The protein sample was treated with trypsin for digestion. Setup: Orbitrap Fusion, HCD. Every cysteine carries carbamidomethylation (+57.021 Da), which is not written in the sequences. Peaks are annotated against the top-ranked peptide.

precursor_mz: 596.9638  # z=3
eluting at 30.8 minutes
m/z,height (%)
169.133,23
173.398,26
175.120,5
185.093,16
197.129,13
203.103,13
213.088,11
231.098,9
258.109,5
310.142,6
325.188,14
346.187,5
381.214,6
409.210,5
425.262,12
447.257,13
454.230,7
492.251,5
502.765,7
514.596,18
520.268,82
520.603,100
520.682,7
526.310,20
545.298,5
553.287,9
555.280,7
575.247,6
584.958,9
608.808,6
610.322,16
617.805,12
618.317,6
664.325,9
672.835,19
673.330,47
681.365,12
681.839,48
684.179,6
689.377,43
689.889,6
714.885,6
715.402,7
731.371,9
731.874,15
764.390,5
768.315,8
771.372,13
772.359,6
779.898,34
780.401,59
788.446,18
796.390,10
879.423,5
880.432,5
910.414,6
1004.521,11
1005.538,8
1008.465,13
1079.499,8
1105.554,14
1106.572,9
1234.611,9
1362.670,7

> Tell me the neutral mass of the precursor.
Multiplying (m/z − 1.00728) by 3 gives a neutral mass of 1787.870 Da.

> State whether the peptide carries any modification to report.
No modification to report.

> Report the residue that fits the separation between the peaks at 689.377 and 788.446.
Spacing 99.069 -> valine (V), residue mass 99.068.

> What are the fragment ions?
ion	m/z
y1 +R	175.120
y3 +HL	425.262
y4 +T	526.310
y5 +Y	689.377
y6 +V	788.446
y8 +SE	1004.521
y8++	502.765
y9++ +T	553.287
y10 +E	1234.611
y10++	617.805
y11 +Q	1362.670
y11++	681.839
y12++ +V	731.371
y13++ +P	779.898
y13+++	520.268
b2 +ET	231.098
b5 +PVQ	555.280
y10-H2O++	608.808
y11-H2O++	672.835
y11-NH3++	673.330
b2-H2O	213.088
b3-H2O	310.142
b4-H2O	409.210
a2	203.103
int PV-CO	169.133
int PV	197.129
int QE	258.109
int PVQ	325.188
int PVQE	454.230
y13+++ isotope	520.603
y12++ isotope	731.874
y13++ isotope	780.401

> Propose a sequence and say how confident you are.
ETPVQETSEVYTHLR (prob. 0.99)